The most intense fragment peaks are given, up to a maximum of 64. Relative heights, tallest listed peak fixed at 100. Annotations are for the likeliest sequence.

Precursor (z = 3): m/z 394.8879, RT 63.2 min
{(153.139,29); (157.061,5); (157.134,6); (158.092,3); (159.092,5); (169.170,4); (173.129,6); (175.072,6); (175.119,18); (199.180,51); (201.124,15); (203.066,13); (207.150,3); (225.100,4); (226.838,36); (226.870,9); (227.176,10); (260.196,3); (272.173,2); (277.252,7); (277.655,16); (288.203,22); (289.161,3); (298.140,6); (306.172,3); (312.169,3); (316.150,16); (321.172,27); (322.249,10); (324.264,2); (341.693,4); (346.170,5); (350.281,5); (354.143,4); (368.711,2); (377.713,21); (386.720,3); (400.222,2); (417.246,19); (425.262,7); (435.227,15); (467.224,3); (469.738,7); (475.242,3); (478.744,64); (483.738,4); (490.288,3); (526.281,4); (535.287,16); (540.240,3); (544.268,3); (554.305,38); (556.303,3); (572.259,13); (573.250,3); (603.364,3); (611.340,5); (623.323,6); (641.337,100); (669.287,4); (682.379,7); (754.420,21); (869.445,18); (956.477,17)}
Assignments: y1+ (175.12), y2+ (288.20), y3+ (417.25), y4+ (554.31), y4++ (277.66), y5+ (641.34), y5++ (321.17), y6+ (754.42), y6++ (377.71), y7+ (869.45), y7++ (435.23), y8+ (956.48), y8++ (478.74), y9++ (535.29), b2+ (227.18), y1-NH3+ (158.09), y3-NH3+ (400.22), y5-H2O+ (623.32), y5-H2O++ (312.17), y6-H2O++ (368.71), y8-H2O++ (469.74), y9-H2O++ (526.28), b6-H2O+ (611.34), a2+ (199.18), LS-CO internal (173.13), SD-CO internal (175.07), LS internal (201.12), SD internal (203.07), SH internal (225.10), LSD-H2O internal (298.14), LSD internal (316.15), SHE internal (354.14), ISHE internal (467.22)
Top hit: LLSDISHELR - secure, 99%
Modifications: none
Explained intensity: 74%
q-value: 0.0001
From protein: Sensor protein CpxA (cpxA, P0AE84)
Location: 242-251
Species: Escherichia coli
Precursor neutral mass: 1181.642 Da

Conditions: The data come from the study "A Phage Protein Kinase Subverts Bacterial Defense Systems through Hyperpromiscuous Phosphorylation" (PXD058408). The origin of the sample is Escherichia coli. The study asks how the T7 phage kinase (T7K, gene 0.7) counteracts bacterial defences, using phosphoproteomics of E. coli infected with wild-type T7 and kinase mutants, other phages, or carrying defence systems. The design includes uninfected controls, kinase knockout and catalytic-dead T7 mutants, time courses, and three biological replicates per infection state. Sample details: material: cells. Digestion of the proteins employed trypsin. The fragmentation method was HCD.